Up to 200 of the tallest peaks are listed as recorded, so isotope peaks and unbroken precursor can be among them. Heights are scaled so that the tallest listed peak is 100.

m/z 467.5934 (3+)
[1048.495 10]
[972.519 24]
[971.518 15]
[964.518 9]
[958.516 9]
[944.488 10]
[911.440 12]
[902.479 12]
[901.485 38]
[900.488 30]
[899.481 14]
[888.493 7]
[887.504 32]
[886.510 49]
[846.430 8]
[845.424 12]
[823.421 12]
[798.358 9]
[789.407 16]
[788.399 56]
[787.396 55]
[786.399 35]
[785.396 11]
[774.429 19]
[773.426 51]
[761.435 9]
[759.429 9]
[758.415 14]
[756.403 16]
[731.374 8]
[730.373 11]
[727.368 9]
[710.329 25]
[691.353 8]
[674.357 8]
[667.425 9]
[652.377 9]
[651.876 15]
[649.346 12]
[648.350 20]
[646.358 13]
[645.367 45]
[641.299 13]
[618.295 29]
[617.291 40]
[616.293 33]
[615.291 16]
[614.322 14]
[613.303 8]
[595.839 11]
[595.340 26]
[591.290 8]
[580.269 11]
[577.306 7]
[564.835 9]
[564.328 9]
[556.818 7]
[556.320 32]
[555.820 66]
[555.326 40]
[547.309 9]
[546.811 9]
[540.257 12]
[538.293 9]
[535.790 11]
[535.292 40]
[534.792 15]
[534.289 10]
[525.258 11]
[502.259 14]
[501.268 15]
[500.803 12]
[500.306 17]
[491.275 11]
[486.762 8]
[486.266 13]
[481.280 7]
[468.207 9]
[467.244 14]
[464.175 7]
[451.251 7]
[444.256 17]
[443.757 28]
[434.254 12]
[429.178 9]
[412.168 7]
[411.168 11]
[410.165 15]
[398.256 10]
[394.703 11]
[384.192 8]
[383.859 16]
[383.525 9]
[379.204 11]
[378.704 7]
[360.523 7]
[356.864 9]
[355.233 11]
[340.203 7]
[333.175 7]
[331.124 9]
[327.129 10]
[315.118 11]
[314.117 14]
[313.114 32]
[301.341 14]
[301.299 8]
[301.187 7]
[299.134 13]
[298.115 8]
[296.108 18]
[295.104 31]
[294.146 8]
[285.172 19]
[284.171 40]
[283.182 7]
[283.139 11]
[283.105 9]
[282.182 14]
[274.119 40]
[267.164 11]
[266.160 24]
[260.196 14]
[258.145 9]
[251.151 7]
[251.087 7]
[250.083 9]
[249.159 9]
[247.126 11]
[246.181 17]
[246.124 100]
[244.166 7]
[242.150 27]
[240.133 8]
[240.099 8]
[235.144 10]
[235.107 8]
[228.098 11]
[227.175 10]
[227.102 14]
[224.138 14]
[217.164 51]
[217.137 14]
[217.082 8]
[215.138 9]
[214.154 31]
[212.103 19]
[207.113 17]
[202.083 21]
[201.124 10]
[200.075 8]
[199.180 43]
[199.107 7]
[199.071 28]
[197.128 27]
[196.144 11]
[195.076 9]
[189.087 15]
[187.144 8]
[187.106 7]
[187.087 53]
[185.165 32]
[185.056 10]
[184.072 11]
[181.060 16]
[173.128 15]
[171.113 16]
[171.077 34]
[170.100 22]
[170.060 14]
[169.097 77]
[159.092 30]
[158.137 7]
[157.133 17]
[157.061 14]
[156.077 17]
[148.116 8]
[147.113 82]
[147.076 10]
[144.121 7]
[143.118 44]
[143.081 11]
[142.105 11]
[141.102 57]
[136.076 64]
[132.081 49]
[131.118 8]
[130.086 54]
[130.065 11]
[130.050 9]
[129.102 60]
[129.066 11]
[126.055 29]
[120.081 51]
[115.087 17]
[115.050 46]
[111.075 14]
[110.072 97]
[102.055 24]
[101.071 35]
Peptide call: SWQLLQGRVGEK (confidence 0.99)
Modifications: none | Chemical formula: C62H101N19O18 | Precursor mass error: +0.8 ppm | Intensity explained: 22% | Bonds covered: 6 of 11 | Taxon: Mus musculus | Residues the ladder does not order: S1-W2, Q3-L4, G7-V9, G10-E11
Ions assigned: 246.124 [a2]; 147.113 [y1]; 555.820 [y10-17(2+)]; 129.102 [y1-18]; 130.086 [y1-17]; 773.426 [y7]; 886.510 [y8]; 645.367 [y6]; 274.119 [b2]; 555.326 [y10-18(2+)]; 101.071 [immonium Q]; 556.320 [y10-17(2+) isotope]; 159.092 [immonium W]; 443.757 [y8(2+)]; 102.055 [immonium E]; 774.429 [y7 isotope]; 444.256 [y8(2+) isotope]; 756.403 [b6]; 355.233 [int(QLL)]; 247.126 [a2 isotope]; 258.145 [y2-18]; 564.328 [y10(2+)]; 148.116 [y1 isotope]; 333.175 [y3]; 378.704 [y7-17(2+)]; 556.818 [y10-17(2+) 2nd isotope]

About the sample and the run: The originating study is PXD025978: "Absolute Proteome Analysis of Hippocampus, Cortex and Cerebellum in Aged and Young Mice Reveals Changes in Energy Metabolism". Material from Mus musculus was analysed. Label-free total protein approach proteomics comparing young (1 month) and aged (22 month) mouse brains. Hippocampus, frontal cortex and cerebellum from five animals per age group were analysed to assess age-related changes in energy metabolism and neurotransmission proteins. Brain regions lysed in SDS; MED FASP digestion with LysC then trypsin without cysteine alkylation; LC-MS/MS on Q Exactive HF; MaxQuant analysis with total protein approach quantification. Sample details: strain: C57BL/10J; extract: SDS lysate, MED FASP LysC and trypsin digest. The protease here was trypsin. Spectra were acquired by HCD fragmentation; the instrument was Q Exactive HF.